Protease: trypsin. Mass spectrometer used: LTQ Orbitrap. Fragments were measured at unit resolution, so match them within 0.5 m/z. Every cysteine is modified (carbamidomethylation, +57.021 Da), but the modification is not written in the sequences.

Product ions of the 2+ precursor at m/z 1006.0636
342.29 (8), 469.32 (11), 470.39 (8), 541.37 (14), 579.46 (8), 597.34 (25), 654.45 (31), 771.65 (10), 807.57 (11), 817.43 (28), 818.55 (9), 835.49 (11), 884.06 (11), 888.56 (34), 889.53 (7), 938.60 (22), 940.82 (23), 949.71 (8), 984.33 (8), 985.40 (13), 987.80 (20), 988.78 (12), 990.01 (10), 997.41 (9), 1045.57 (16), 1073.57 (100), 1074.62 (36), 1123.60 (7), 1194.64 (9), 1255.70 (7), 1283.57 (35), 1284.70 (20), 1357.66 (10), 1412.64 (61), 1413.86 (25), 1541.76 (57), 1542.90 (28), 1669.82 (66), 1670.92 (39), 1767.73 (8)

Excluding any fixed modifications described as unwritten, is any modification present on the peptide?
No modification to report.

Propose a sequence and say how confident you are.
1) SRPTVIYANAPIEEKPLI: secure, 99%

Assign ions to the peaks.
342.29 y3, 541.37 b5, 654.45 b6, 771.65 b14^2+, 817.43 b7, 818.55 b7 13C, 835.49 b15^2+, 884.06 b16^2+, 888.56 b8, 889.53 b8 13C, 938.60 y8, 940.82 b17^2+, 984.33 b9-H2O, 985.40 b9-NH3, 1045.57 a10, 1073.57 b10, 1074.62 b10 13C, 1123.60 y10, 1194.64 y11, 1255.70 a12, 1283.57 b12, 1284.70 b12 13C, 1357.66 y12, 1412.64 b13, 1541.76 b14, 1542.90 b14 13C, 1669.82 b15, 1670.92 y15, 1767.73 y16

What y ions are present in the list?
y3, y8, y10, y11, y12, y15 and y16.